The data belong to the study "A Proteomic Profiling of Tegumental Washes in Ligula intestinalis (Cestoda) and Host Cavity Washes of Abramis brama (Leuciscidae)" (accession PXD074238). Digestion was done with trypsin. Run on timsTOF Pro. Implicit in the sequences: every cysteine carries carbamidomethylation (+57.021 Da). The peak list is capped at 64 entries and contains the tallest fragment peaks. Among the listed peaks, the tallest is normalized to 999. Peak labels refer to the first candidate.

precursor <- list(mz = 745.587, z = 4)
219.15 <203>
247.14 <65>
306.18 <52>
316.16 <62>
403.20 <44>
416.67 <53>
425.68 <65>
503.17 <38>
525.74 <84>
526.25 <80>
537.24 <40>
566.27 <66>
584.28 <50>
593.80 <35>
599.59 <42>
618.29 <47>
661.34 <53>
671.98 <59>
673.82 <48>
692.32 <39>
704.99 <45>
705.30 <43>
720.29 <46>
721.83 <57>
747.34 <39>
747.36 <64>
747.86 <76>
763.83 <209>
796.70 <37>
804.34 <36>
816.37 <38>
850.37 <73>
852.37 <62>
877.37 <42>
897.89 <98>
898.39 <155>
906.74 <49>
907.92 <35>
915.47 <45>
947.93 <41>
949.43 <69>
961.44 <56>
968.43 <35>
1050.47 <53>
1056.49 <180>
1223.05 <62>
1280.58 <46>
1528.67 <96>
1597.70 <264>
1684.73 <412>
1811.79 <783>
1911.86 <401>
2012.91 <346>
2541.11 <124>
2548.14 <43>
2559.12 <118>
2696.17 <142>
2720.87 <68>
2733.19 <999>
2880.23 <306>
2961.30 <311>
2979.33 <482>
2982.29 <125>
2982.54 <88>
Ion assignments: none made
Match: unassigned